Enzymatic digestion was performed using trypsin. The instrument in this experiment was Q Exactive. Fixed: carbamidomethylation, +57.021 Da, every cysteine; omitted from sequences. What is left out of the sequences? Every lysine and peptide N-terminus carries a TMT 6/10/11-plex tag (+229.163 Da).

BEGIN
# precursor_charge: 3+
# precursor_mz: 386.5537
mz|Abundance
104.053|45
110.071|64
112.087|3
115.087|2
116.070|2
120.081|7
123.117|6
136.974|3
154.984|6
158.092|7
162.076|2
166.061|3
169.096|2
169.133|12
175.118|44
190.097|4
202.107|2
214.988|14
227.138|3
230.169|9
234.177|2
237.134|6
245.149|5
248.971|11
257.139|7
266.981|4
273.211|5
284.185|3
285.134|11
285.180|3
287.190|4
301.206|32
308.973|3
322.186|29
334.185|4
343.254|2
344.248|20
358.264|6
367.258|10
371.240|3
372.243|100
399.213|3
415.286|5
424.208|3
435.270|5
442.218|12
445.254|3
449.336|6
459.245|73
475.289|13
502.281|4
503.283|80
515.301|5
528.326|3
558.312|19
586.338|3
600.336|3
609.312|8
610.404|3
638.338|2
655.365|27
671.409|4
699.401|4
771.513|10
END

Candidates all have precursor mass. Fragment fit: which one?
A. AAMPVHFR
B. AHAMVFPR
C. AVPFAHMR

Answer A: AAMPVHFR. Matched b and y ions by option: 10 for A, 2 for B and 2 for C.

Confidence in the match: 99%
Fragment assignments: [(175.118, "y1"), (322.186, "y2"), (459.245, "y3"), (558.312, "y4"), (655.365, "y5"), (301.206, "b1"), (372.243, "b2"), (503.283, "b3"), (600.336, "b4"), (699.401, "b5"), (158.092, "y1-NH3"), (442.218, "y3-NH3"), (638.338, "y5-NH3"), (273.211, "a1"), (344.248, "a2"), (475.289, "a3"), (671.409, "a5"), (237.134, "internal-VH"), (257.139, "internal-HF-CO"), (285.134, "internal-HF"), (334.185, "internal-PVH"), (104.053, "imm(M)"), (110.071, "imm(H)"), (112.087, "imm(R-NH3)"), (120.081, "imm(F)"), (230.169, "tag ion")]